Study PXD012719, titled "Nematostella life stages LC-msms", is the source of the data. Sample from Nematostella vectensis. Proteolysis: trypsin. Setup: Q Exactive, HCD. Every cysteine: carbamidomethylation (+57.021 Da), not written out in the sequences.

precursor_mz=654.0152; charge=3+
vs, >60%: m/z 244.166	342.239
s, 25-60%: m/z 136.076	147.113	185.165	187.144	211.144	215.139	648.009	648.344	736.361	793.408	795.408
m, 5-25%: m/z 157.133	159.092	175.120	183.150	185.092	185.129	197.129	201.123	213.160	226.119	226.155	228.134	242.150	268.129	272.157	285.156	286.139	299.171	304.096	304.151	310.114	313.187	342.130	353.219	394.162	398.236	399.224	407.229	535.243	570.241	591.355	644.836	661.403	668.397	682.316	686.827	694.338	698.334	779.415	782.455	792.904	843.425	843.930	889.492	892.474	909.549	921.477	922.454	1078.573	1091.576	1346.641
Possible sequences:
#1 ELKPDELDKVSDALYPK: high, 90%
Monoisotopic mass: 1959.0201 Da; Share of listed intensity explained: 42%; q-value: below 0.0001; Protein: cAMP-dependent protein kinase regulatory subunit (NEMVEDRAFT_v1g234931, A7S513); Residues: 250-266; Taxon: Nematostella vectensis; Observed mass: 1959.024 Da
Fragment assignments:
mz,ion
136.08,Y immonium
147.11,y1
215.14,a2
226.16,y2-H2O
244.17,y2
342.13,internal PDE
353.22,b3-H2O
407.23,y3
570.24,internal PDELD
591.36,y5
648.01,parent-H2O³⁺
648.34,parent-NH3³⁺
694.34,b6-H2O
698.33,internal PDELDK
793.41,y7
795.41,y14²⁺
892.47,y8
922.45,b8-H2O